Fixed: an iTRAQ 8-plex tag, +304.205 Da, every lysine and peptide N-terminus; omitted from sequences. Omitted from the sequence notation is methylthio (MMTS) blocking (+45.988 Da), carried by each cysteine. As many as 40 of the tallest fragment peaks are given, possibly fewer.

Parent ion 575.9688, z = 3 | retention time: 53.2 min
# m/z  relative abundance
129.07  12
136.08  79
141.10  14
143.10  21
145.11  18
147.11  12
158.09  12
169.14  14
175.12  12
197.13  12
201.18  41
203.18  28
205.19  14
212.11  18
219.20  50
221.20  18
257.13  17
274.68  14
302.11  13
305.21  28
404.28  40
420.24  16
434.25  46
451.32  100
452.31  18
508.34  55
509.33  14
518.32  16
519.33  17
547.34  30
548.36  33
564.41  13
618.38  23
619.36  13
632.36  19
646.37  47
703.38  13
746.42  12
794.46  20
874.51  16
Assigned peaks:
y1 175.12
y5 646.37
b1 404.28
b2 518.32
b3 632.36
Top hit: VNNADDFPNLFR (prob. 90%)
Calculated monoisotopic mass: 1724.8789 Da | Share of listed intensity explained: 13% | Cleavages seen: 5 of 11 | Protein: Acetyl-CoA carboxylase 1 (ACACA, Q13085) | Stretches of unproven order: A4-F7, P8-F11

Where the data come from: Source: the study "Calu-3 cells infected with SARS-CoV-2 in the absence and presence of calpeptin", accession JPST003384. Source species: Homo sapiens. Recorded for this sample: strain: Calu-3; material: cells. The proteins underwent trypsin digestion. Instrument used: TripleTOF 5600.